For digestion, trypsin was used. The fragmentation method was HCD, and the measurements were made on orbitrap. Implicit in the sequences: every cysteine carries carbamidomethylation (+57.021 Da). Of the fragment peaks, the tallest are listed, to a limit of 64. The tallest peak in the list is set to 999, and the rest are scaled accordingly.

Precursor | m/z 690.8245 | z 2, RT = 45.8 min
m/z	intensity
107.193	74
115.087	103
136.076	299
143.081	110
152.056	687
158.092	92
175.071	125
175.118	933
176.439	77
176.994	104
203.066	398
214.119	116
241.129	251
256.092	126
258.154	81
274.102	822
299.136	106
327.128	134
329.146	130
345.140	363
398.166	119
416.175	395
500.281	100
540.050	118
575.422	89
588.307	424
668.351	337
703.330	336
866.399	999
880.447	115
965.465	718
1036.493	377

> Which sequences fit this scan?
SDAAAVYDAAAAER
Certainty: 0.99
Alternative assignments: none

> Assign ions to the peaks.
| m/z | ion |
|---|---|
| 866.399 | y8 |
| 175.118 | y1 |
| 274.102 | b3 |
| 965.465 | y9 |
| 588.307 | y6 |
| 203.066 | b2 |
| 416.175 | b5 |
| 1036.493 | y10 |
| 345.140 | b4 |
| 703.330 | y7 |
| 136.076 | immonium Y |
| 327.128 | b4-H2O |
| 329.146 | DAAA internal |
| 256.092 | b3-H2O |
| 175.071 | a2 |
| 398.166 | b5-H2O |
| 214.119 | AAA internal |
| 143.081 | AA internal |
| 115.087 | AA-CO internal |
| 158.092 | y1-NH3 |

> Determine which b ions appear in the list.
b2, b3, b4 and b5.

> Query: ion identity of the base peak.
At m/z 866.399: y8, corresponding to the last 8 residues (YDAAAAER), charge 1+.

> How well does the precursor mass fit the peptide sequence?
Calculation gives m/z 690.8231, hence an error of +2.0 ppm.

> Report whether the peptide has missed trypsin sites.
Count: 0.